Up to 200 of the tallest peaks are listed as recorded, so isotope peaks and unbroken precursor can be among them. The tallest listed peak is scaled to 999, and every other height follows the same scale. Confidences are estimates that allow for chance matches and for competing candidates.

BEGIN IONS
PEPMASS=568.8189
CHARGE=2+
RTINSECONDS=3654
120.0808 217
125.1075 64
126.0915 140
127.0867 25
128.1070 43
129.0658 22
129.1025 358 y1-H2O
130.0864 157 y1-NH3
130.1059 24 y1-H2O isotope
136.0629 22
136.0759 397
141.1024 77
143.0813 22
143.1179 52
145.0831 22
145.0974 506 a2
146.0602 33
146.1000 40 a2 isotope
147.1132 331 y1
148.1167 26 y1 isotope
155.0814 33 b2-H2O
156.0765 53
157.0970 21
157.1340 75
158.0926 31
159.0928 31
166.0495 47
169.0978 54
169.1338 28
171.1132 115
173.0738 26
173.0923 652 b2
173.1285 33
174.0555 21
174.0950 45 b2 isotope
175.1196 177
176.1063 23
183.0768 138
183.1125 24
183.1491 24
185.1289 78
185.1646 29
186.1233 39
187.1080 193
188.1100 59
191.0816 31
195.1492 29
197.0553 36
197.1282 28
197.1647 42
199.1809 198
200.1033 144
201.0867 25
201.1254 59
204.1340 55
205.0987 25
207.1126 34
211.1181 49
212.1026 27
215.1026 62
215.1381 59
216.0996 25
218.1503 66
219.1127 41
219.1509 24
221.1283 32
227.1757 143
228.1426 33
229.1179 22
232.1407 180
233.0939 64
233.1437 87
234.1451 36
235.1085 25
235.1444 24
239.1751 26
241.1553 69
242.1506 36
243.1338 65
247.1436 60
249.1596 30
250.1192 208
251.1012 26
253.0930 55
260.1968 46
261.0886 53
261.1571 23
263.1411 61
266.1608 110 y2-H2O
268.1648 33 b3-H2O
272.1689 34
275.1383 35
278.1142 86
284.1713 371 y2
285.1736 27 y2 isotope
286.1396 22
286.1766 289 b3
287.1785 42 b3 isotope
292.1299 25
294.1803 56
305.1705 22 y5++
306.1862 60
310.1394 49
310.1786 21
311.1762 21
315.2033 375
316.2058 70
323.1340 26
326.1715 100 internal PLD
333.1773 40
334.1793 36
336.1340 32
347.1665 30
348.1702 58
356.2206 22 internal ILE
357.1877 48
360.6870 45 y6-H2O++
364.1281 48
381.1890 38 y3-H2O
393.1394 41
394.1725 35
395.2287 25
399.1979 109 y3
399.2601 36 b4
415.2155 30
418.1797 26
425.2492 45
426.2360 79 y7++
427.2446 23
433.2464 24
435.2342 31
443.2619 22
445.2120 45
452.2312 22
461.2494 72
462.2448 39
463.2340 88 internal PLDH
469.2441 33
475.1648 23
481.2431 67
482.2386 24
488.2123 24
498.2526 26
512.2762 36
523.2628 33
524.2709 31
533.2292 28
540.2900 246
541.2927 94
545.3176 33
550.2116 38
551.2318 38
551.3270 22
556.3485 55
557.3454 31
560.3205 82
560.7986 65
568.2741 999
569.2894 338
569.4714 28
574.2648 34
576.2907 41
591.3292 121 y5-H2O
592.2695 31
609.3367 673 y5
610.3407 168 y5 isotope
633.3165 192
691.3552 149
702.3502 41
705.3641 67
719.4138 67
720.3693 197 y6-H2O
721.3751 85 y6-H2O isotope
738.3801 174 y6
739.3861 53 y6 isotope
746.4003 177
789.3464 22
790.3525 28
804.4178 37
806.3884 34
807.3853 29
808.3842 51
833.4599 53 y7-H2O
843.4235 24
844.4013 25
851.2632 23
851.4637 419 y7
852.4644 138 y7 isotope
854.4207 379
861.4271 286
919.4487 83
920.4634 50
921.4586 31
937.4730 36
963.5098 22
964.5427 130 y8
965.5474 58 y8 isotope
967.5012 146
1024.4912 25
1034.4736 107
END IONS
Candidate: TAILEPLDHK
Confidence: 99%
Could also be: none close
Precursor error: -0.4 ppm
Explained intensity: 34%
Bond coverage: 7 of 9
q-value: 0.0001
Precursor neutral mass: 1135.623 Da
Further peaks fit a co-eluting peptide: NYDLGNGVMR [z=2] - 175.1196 [y1], 278.1142 [b2], 393.1394 [b3], 576.2907 [y5], 633.3165 [y6], 746.4003 [y7], 861.4271 [y8], 1024.4912 [y9]

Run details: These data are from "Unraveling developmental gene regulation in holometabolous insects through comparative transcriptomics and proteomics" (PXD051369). The sample derives from Bombyx mori. Recorded for this sample: material: whole animal; time: egg, freshly laid (white); stage: egg. The peptides result from digestion with trypsin. The peptide ions were fragmented by HCD; the mass spectrometer was Orbitrap Exploris 480.